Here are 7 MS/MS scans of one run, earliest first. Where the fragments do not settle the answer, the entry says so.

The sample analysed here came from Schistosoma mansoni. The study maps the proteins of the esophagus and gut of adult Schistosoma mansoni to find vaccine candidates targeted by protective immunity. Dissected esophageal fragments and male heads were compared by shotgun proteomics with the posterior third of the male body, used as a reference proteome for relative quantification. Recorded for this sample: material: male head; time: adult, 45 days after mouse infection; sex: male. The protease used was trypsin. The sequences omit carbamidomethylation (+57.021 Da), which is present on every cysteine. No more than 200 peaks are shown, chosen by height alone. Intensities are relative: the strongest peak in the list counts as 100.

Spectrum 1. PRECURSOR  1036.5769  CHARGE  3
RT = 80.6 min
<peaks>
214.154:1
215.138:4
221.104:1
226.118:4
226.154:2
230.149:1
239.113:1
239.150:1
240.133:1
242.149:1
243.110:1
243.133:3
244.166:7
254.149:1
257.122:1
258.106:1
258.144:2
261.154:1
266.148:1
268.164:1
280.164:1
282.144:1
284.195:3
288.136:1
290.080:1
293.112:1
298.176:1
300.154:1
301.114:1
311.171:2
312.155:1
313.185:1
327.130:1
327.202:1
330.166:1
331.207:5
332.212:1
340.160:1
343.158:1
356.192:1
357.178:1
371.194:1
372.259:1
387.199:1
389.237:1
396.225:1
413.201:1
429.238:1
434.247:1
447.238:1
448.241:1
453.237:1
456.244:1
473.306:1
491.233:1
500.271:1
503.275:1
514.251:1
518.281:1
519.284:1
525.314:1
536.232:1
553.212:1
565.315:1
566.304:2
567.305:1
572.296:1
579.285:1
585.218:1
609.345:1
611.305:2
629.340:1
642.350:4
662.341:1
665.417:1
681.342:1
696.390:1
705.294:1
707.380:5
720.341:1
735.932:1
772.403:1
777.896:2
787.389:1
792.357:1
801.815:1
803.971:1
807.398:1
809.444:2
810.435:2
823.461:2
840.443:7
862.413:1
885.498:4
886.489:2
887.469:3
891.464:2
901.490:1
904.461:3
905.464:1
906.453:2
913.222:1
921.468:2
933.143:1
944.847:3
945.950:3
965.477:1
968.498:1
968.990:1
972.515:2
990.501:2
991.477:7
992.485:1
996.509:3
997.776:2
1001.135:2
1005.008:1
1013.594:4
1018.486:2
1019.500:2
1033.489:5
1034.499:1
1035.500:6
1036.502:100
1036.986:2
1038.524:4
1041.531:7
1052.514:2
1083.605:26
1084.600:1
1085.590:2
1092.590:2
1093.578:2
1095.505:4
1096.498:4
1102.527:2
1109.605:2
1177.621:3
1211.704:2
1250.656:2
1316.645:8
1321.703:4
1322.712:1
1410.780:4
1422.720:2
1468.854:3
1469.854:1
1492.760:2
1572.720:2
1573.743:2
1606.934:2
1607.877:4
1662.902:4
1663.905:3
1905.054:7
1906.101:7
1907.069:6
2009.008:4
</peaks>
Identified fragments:
mz,ion
244.166,y2 +PK
372.259,y3 +K
473.306,y4 +T
885.498,y8
1083.605,y10 +PT
1211.704,y11 +K
1410.780,y13 +AQ
1606.934,y15 +PV
803.971,y15++
1906.101,y18 +PTT
284.195,b3 +AVI
500.271,b5 +ES
226.154,y2-H2O
434.247,y8-H2O++
629.340,b6-H2O
840.443,b17-NH3++
242.149,internal AAV
257.122,internal NAA
268.164,internal PVA
280.164,internal TPV-H2O
282.144,internal PTT-H2O
298.176,internal TPV
300.154,internal PTT
312.155,internal IES-H2O
313.185,internal AAVA
327.202,internal KPT
330.166,internal IES
356.192,internal NAAV
396.225,internal PVAQ
413.201,internal PSVE
429.238,internal VIES
456.244,internal ETKP
514.251,internal PSVET
611.305,internal PTPSVE
642.350,internal PSVETK
1084.600,y10 isotope
Putative peptide: AVIESFNAAVAKPTTPVAQKPTPSVETKPK via the M+1 peak
Match probability: 0.80
Other candidates: AVIESFN[+0.9840]AAVAKPTTPVAQKPTPSVETKPK (0.05)

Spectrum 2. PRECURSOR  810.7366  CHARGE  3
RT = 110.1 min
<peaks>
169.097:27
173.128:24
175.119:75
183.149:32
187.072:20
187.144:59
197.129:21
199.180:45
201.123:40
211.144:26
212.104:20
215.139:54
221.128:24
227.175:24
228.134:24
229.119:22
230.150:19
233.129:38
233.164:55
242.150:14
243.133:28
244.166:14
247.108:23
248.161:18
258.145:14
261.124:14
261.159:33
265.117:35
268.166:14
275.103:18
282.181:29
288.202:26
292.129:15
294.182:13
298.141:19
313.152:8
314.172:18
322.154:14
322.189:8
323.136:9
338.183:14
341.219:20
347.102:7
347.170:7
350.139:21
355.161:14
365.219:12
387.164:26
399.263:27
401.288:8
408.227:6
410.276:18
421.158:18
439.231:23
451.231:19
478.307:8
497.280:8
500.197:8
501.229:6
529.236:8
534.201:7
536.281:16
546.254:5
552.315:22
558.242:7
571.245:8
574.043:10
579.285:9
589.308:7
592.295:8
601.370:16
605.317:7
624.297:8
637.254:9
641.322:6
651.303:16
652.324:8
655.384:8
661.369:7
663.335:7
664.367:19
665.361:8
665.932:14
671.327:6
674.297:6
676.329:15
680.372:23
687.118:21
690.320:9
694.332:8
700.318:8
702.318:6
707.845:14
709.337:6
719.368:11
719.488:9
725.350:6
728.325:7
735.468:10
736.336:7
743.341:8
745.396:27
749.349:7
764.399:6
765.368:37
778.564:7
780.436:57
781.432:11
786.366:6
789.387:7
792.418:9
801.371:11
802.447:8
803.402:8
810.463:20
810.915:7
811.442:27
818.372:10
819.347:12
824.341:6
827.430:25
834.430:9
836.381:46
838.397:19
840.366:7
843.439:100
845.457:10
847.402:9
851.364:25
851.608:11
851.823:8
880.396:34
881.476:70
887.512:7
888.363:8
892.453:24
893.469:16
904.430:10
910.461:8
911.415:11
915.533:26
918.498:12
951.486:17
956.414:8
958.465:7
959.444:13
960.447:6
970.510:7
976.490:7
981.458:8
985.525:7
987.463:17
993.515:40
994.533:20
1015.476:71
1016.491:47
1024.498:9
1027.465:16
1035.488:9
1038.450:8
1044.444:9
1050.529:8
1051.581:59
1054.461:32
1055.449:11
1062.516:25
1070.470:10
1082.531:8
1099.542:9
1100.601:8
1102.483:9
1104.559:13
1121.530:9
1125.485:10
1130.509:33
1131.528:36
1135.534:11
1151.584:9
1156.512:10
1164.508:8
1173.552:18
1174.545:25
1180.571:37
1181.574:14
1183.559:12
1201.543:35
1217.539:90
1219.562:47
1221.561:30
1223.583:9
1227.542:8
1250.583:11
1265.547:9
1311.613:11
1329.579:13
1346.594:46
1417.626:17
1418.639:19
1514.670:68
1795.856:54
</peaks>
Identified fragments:
mz,ion
175.119,y1 +R
338.183,y2 +Y
439.231,y3 +T
552.315,y4 +L
680.372,y5 +Q
843.439,y6 +Y
958.465,y7 +D
1015.476,y8 +G
1130.509,y9 +D
1217.539,y10 +S
1346.594,y11 +E
1417.626,y12 +A
1514.670,y13 +P
1795.856,y16 +PLA
261.159,b2 +IF
915.533,b9
1329.579,y11-NH3
700.318,y12-H2O++
233.164,a2
282.181,internal PLA
292.129,internal FGS
298.141,internal PAE
410.276,internal KPLA
500.197,internal PAESD
1418.639,y12 isotope
Putative peptide: IFGSTKPLAPAESDGDYQLTYR via the M+1 peak
Match probability: 0.99
Other candidates: -
Molecular formula: C109H165N27O36; Explained intensity: 24%; Residues whose order the peaks leave open: I1-F2, G3-K6, P7-A9

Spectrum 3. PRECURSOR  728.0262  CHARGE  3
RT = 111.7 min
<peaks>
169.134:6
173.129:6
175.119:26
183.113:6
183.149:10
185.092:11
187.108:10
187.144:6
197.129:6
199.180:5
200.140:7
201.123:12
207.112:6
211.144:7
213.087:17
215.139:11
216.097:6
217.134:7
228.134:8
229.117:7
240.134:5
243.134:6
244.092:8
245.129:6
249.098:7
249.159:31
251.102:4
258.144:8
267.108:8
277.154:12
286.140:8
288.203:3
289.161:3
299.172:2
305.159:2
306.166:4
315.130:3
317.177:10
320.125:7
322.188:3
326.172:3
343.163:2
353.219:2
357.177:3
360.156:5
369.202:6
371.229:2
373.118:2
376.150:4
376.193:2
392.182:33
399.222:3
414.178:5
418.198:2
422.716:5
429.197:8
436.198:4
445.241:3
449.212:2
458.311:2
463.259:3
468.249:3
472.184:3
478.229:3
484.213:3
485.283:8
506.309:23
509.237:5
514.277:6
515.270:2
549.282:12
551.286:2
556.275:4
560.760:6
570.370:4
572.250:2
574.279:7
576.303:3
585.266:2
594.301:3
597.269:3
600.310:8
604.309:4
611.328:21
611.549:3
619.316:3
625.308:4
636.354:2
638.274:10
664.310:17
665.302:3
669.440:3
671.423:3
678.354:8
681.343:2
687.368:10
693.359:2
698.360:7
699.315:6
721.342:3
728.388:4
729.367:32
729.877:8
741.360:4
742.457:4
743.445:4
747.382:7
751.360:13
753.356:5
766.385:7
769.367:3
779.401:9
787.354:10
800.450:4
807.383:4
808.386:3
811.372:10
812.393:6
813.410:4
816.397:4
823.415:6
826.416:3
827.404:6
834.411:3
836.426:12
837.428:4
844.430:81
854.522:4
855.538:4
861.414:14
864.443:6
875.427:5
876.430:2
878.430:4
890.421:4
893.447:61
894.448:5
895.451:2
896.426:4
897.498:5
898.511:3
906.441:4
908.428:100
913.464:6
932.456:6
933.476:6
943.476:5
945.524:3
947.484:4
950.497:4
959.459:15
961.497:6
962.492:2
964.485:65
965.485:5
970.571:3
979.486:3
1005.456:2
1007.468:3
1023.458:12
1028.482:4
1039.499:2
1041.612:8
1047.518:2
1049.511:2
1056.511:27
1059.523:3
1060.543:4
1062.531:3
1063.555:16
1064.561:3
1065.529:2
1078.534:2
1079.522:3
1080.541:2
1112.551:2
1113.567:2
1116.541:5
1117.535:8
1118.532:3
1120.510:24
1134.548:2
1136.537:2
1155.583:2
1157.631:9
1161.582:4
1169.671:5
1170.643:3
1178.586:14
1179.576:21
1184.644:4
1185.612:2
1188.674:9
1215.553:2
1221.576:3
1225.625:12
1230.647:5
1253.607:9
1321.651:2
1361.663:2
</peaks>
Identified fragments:
mz,ion
175.119,y1 +R
289.161,y2 +N
514.277,y5 +GPA
611.328,y6 +P
306.166,y6++
698.360,y7 +S
861.414,y8 +Y
932.456,y9 +A
243.134,b2 +LE
766.385,b6
823.415,b7 +G
1049.511,b9 +PE
1136.537,b10 +S
625.308,b11++ +I
834.411,b15++
594.301,y6-NH3
681.343,y7-NH3
215.139,a2
Putative peptide: LELCHLGPESIAYSPGPANR via the M+1 peak
Match probability: 0.90
Other candidates: -
Molecular formula: C95H149N27O30S; Explained intensity: 9%; Residues whose order the peaks leave open: L1-E2, L3-L6, P8-E9, G16-A18

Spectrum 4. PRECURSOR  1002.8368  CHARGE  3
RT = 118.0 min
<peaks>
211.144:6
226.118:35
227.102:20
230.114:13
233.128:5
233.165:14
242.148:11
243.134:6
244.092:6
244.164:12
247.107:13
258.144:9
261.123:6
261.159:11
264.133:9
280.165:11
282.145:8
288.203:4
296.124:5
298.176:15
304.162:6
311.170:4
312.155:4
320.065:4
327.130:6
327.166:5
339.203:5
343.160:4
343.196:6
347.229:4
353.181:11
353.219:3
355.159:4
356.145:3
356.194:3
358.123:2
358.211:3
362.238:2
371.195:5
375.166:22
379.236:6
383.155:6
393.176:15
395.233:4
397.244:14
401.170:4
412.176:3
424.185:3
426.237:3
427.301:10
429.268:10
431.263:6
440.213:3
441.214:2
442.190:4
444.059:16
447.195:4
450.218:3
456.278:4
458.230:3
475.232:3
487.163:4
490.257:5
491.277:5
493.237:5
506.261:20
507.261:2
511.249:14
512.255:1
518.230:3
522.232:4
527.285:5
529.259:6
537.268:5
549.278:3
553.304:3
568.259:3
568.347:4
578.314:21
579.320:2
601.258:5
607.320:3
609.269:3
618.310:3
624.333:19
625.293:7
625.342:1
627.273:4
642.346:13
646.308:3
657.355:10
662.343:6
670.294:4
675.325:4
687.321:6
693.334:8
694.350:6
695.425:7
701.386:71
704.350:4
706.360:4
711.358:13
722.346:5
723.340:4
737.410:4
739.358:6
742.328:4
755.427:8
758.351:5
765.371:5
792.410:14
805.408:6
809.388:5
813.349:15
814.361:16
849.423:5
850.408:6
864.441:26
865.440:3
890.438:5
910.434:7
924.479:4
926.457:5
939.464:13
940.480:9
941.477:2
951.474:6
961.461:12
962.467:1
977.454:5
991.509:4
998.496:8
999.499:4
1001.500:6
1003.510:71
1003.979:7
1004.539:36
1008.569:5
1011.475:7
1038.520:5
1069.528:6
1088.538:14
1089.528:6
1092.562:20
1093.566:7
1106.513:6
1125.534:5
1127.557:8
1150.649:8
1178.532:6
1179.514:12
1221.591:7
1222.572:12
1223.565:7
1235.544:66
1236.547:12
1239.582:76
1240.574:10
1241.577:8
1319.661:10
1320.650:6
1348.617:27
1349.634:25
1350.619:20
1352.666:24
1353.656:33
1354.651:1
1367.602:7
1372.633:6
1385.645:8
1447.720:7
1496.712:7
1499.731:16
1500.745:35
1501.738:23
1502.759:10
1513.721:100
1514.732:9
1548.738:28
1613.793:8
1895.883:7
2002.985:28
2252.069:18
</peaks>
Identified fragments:
mz,ion
347.229,y3 +SLK
701.386,y6 +PQE
864.441,y7 +Y
1088.538,y9 +SH
1513.721,y13
926.457,y16++ +PQL
2252.069,y20
211.144,b2 +IP
642.346,b7
755.427,b8 +L
1496.712,y13-NH3
805.408,y14-NH3++
961.461,y17-NH3++
395.233,b4-H2O
553.304,b6-H2O
624.333,b7-H2O
737.410,b8-H2O
230.114,internal ASA
327.130,internal PNN[+0.9840]
339.203,internal PQL
343.196,internal ASAL
355.159,internal PQE
371.195,internal PTTA
426.237,internal SPQL
440.213,internal LPNN[+0.9840]
442.190,internal PQES
529.259,internal PTTASA
441.214,internal LPNN[+0.9840] isotope
625.342,b7-H2O isotope
865.440,y7 isotope
1514.732,y13 isotope
Putative peptide: IPTTASALPESSPQLPNN[+0.9840]VSHYPQESLK
Match probability: 0.55
Other candidates: IPTTASALPESSPQLPN[+0.9840]NVSHYPQESLK (0.35)

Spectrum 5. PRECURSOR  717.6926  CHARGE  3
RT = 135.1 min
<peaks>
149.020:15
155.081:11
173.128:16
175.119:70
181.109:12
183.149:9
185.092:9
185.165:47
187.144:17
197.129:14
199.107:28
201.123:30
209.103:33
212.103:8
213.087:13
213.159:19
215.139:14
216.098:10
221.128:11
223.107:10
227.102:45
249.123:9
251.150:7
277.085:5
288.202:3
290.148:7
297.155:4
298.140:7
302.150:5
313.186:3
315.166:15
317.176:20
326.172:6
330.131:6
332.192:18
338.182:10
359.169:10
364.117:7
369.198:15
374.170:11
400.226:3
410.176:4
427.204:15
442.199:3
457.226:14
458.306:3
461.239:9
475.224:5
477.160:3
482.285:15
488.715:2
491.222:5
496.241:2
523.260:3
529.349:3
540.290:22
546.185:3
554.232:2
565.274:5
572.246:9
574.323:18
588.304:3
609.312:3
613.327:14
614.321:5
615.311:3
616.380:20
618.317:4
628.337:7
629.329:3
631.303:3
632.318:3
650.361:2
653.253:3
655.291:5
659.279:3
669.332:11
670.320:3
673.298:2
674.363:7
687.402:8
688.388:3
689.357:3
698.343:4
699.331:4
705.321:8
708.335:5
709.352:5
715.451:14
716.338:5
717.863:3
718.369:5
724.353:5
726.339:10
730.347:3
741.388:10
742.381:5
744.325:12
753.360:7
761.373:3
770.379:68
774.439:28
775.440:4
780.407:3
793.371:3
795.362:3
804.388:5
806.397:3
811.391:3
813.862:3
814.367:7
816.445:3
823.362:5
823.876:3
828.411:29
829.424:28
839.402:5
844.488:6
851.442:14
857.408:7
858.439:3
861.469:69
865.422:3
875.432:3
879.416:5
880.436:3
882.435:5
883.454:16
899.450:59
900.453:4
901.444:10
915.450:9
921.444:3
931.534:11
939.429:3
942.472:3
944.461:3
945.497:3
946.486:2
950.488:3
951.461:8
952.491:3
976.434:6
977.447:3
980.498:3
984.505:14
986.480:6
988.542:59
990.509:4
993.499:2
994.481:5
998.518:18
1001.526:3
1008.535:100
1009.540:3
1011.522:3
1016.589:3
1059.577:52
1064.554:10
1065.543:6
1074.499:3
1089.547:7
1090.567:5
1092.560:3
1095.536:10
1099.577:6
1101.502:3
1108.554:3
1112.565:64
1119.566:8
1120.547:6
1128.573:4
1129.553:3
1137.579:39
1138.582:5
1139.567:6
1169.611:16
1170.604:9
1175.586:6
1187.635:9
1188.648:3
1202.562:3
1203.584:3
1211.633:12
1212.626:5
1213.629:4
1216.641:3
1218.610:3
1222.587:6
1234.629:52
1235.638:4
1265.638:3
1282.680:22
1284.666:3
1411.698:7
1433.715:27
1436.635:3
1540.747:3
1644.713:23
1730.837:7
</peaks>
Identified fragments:
mz,ion
175.119,y1 +R
369.198,y3 +GH
482.285,y4 +L
613.327,y5 +M
741.388,y6 +Q
828.411,y7 +S
899.450,y8 +A
998.518,y9 +V
1112.565,y10 +N
1211.633,y11 +V
1282.680,y12 +A
1411.698,y13 +E
1540.747,y14 +E
213.159,b2 +IV
939.429,b8
724.353,y6-NH3
811.391,y7-NH3
882.435,y8-NH3
980.498,y9-H2O
1095.536,y10-NH3
1265.638,y12-NH3
879.416,y16-NH3++
185.165,a2
313.186,internal VNV
330.131,internal EEA
364.117,internal SM[+15.9949]E
900.453,y8 isotope
1212.626,y11 isotope
1213.629,y11 2nd isotope
Putative peptide: IVYSM[+15.9949]EEAVNVASQMLGHR via the M+1 peak
Match probability: 0.90
Other candidates: -
Molecular formula: C91H148N26O30S2; Explained intensity: 22%; Residues whose order the peaks leave open: I1-V2, Y3-M5, G17-H18

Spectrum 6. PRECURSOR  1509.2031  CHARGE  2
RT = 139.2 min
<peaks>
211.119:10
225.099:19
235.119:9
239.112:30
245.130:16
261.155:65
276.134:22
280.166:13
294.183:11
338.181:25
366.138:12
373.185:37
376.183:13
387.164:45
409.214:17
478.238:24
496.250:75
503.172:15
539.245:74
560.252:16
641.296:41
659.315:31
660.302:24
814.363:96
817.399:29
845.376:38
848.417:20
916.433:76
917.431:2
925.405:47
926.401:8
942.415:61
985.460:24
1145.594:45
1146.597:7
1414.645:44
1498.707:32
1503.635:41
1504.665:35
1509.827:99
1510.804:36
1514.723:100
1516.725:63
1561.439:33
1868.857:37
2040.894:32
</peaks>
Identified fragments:
mz,ion
261.155,y2 +NK
376.183,y3 +D
539.245,y4 +Y
814.363,y6 +FQ
942.415,y7 +Q
1514.723,y12
409.214,b4
496.250,b5 +S
659.315,b6 +Y
845.376,b7 +W
916.433,b8 +A
1503.635,b13
925.405,y7-NH3
478.238,b5-H2O
641.296,b6-H2O
985.460,b9-H2O
817.399,a7
211.119,internal TH-CO
225.099,internal HS
239.112,internal TH
245.130,internal PF
276.134,internal FQ
338.181,internal VTH
373.185,internal PFQ
917.431,b8 isotope
926.401,y7-NH3 isotope
Putative peptide: AVTHSYWASFSHEPFQSIQFQYDNK
Match probability: 0.90
Other candidates: -
Molecular formula: C140H189N35O41; Explained intensity: 62%; Residues whose order the peaks leave open: A1-H4, S9-E13, P14-I18, F20-Q21, N24-K25

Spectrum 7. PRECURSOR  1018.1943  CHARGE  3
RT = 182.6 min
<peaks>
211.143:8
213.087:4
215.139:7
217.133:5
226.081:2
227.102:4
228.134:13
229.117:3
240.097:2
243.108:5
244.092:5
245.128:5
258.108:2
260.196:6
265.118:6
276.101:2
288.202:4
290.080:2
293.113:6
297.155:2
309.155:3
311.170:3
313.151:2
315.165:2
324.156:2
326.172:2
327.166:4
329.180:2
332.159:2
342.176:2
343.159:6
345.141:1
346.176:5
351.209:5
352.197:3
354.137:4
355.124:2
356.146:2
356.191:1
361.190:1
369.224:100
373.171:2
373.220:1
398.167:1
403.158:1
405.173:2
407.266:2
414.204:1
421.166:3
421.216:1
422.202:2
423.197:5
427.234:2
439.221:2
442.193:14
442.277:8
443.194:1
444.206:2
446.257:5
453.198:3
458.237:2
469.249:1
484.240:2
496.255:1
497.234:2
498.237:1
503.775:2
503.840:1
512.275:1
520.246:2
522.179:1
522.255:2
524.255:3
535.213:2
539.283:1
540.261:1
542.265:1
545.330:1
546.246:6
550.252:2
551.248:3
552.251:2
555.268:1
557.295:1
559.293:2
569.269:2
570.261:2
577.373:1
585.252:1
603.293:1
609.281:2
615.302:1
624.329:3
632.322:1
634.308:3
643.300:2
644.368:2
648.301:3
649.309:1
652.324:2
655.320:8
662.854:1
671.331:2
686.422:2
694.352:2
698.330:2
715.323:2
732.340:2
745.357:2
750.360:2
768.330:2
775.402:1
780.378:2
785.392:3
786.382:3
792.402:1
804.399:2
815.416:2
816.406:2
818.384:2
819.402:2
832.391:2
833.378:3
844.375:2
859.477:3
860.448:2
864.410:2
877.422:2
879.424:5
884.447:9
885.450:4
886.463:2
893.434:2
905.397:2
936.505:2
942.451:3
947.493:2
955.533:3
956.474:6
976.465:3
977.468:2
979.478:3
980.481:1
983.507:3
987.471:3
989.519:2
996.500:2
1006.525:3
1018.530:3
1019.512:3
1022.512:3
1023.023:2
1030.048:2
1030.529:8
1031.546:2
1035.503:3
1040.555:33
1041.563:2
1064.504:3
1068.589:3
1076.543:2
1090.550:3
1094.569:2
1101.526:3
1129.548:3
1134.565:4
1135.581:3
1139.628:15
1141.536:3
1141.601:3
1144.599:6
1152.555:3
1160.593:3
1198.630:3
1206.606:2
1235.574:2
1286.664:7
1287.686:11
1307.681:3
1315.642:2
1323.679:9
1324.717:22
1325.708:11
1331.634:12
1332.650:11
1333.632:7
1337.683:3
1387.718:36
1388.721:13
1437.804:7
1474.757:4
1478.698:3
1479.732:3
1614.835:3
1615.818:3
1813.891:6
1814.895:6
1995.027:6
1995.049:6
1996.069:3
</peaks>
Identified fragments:
mz,ion
260.196,y2 +IK
446.257,y4 +GE
545.330,y5 +V
859.477,y8 +SNL
503.775,y9++ +F
1387.718,y12 +PM[+15.9949]H
694.352,y12++
1614.835,y14 +NL
1030.048,y18++
228.134,b2 +IN
342.176,b3 +N
439.221,b4 +P
1090.550,b10
989.519,y9-NH3
421.216,b4-H2O
422.202,b4-NH3
976.465,b9-NH3
1323.679,b24-NH3++
977.468,b9-NH3 isotope
1388.721,y12 isotope
Putative peptide: INNPTQDPLPFTVNLPM[+15.9949]HFSNLVGEIK via the M+1 peak
Match probability: 0.30
Other candidates: INNPTQDPLPFTVN[+0.9840]LPM[+15.9949]HFSNLVGEIK (0.15); INN[+0.9840]PTQDPLPFTVNLPM[+15.9949]HFSNLVGEIK (0.10)